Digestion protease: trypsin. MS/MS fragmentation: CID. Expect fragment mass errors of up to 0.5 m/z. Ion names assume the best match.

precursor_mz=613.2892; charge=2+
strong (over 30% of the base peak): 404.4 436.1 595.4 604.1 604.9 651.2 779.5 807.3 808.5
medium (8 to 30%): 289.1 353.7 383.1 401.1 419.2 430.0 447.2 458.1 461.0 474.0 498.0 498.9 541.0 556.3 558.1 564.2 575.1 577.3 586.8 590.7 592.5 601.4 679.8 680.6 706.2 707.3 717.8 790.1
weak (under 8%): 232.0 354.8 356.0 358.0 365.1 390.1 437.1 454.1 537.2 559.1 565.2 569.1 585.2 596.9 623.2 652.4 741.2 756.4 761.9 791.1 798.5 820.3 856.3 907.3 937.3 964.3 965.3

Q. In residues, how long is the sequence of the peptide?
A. The peptide has 12 residues.

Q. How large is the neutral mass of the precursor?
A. It comes to 1224.564 Da, via (m/z − 1.00728) × 2.

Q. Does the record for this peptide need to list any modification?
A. No, none.

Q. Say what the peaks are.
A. 232.0 -> y2 +GR, 289.1 -> y3 +G, 436.1 -> y4 +F, 564.2 -> y5 +Q, 651.2 -> y6 +S, 779.5 -> y7 +Q, 390.1 -> y7++, 907.3 -> y8 +Q, 454.1 -> y8++, 964.3 -> y9 +G, 556.3 -> y10++ +F, 447.2 -> b5, 575.1 -> b6 +Q, 937.3 -> b9 +SQF, 430.0 -> b5-NH3, 558.1 -> b6-NH3, 419.2 -> a5 or y4-NH3, 604.1 -> precursor-H2O++, 437.1 -> y4 iso1, 565.2 -> y5 iso1, 652.4 -> y6 iso1

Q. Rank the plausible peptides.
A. GGFGQQSQFGGR (confidence 99%)

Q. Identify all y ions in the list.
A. y2, y3, y4, y5, y6, y7, y8, y9 and y10.

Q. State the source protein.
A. Neuropeptide-Like Protein (nlp-26, Q9XWN4, Caenorhabditis elegans), residues 47 to 58.